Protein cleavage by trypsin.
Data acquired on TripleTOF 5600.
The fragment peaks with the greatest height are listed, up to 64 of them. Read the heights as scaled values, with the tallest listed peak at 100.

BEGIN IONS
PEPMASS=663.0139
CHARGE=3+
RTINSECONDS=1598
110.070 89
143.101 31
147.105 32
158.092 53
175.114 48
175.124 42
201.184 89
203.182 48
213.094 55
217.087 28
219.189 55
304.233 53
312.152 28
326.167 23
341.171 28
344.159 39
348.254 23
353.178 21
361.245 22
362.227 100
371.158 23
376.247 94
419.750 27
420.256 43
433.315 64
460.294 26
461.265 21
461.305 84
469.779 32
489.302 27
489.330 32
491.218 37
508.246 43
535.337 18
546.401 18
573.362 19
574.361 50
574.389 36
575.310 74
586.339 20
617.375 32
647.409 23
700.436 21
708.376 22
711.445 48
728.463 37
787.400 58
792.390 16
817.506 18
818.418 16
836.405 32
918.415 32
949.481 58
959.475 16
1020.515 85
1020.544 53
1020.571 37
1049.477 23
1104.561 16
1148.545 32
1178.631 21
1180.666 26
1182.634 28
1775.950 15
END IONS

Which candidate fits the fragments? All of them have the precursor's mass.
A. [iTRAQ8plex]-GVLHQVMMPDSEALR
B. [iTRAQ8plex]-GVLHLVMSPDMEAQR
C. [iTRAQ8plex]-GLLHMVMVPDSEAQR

[iTRAQ8plex]-GVLHQVMMPDSEALR, listed as A. Ion matches (b and y): 8 for A, 3 for B and 0 for C.

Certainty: very high, 99%
Fragment ions: imm H = 110.07, b2 = 461.31, y5 = 575.31, a2 = 433.32, y7 = 787.40, y1-NH3 = 158.09, b4 = 711.45, b5++ = 420.26, b3 = 574.39, y10 = 1148.55, b8-H2O = 1182.63, y9 = 1049.48, a3 = 546.40